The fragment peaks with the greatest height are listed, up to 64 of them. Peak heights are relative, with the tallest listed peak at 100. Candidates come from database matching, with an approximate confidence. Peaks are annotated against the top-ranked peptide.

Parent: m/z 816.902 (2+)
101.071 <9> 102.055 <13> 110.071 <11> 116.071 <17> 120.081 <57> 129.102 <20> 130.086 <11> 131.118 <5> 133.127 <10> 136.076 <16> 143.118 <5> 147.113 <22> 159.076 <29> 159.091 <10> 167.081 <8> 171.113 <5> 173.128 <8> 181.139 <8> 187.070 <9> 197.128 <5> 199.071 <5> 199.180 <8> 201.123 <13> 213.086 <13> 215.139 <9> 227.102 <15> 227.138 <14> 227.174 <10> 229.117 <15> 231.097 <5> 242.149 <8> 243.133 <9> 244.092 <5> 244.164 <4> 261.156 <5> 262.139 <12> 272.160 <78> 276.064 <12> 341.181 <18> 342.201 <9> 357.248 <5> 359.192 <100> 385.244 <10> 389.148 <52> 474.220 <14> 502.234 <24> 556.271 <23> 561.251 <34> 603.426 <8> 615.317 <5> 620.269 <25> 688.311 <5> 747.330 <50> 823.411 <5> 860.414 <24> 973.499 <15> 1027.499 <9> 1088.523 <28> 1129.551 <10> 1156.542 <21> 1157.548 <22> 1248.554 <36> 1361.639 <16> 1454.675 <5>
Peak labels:
- y(1)-H2O, 129.102
- y(1)-NH3, 130.086
- GL-CO internal, 143.118
- y(1), 147.113
- b(2), 159.076
- imm(W), 159.091
- GL internal, 171.113
- LL-CO internal, 199.180
- DL-CO internal, 201.123
- DP internal, 213.086
- LL internal, 227.174
- DL internal, 229.117
- a(3), 244.164
- y(2), 262.139
- b(3), 272.160
- C(+57.02)D internal, 276.064
- y(3)-H2O, 341.181
- DLL internal, 342.201
- a(4), 357.248
- y(3), 359.192
- b(4), 385.244
- LC(+57.02)D internal, 389.148
- y(4), 474.220
- LLC(+57.02)D internal, 502.234
- y(5), 561.251
- y(6), 747.330
- y(7), 860.414
- y(8), 973.499
- y(9), 1088.523
- y(10), 1248.554
- y(11), 1361.639
Candidates:
1. TGLLC(+57.02)DLLWSDPDK, 0.99
Theoretical neutral mass: 1631.7865 Da
Intensity explained: 64%
Taxon: Homo sapiens
Stretches of unproven order: T1-G2

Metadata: Species sampled: Homo sapiens. The sample: material: T lymphocyte nuclei; extract: TiO2 phosphopeptide enrichment; silac mix: resting vs IL-2 stimulated 5 min. Frag. method: HCD.